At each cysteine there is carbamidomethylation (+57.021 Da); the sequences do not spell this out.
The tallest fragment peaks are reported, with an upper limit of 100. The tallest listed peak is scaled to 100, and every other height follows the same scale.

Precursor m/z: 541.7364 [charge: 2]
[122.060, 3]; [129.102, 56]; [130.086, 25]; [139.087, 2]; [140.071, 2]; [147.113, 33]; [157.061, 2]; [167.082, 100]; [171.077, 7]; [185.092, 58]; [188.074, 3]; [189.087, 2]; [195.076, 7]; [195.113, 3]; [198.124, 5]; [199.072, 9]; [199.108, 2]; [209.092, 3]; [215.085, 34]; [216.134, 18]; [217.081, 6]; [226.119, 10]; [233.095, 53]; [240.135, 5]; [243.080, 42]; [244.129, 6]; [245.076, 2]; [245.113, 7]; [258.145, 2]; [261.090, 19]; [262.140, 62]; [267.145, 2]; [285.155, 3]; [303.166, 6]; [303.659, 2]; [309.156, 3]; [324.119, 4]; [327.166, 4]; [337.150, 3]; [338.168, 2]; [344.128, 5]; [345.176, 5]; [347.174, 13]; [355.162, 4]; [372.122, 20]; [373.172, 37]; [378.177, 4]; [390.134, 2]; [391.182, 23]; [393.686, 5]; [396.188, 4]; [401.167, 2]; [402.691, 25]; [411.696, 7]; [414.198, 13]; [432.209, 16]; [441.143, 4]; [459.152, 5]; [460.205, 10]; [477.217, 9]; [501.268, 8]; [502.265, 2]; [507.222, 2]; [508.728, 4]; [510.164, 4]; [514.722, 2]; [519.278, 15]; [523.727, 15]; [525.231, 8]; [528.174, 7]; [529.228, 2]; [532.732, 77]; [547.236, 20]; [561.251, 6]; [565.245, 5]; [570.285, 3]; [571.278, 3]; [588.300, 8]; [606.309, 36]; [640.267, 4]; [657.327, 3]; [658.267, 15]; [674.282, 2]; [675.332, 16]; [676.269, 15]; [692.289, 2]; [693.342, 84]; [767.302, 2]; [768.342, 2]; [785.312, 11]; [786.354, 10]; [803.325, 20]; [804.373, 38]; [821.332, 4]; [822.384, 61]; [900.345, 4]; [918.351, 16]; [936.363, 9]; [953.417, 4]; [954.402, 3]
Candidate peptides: {"EMESSKEDK": 0.99}
PTMs: none
Molecular formula: C42H71N11O20S
Calculated monoisotopic mass: 1081.4598 Da
Precursor mass error: -1.4 ppm
Share of listed intensity explained: 68%
Protein: Nucleotide exchange factor SIL1 (SIL1, Q9H173)
Protein's organism: Homo sapiens
Interpreted peaks: y6 (693.342); parent-H2O(2+) (532.732); y2 (262.140); y7 (822.384); y1-H2O (129.102); a2 (233.095); b2-H2O (243.080); y7-H2O (804.373); y3-H2O (373.172); y5 (606.309); y1 (147.113); y1-NH3 (130.086); y7-H2O(2+) (402.691); y3 (391.182); b3-H2O (372.122); b7-H2O (803.325); b2 (261.090); int SK (216.134); b8-H2O (918.351); int ESSK (432.209); y6-H2O (675.332); y4 (519.278); y6(2+) (347.174); int SKED (460.205); y8(2+) (477.217); int ES-H2O (199.072); b8 (936.363); y5-H2O (588.300); y4-H2O (501.268); y2-NH3 (245.113); y7(2+) (411.696); int SSK (303.166); y2-H2O (244.129); int ES (217.081); int SK-H2O (198.124); b4-H2O (459.152); int SKE (345.176); int KE-H2O (240.135); int SKE-H2O (327.166); b7 (821.332); y8 (953.417); int SSK-H2O (285.155); int ES-CO (189.087); b6 (692.289); b6-H2O (674.282); int ED (245.076); b3 (390.134); int KE (258.145); y5(2+) (303.659); y6-H2O(2+) (338.168)

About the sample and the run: The specimen is from Homo sapiens. Precursor fragmentation: HCD.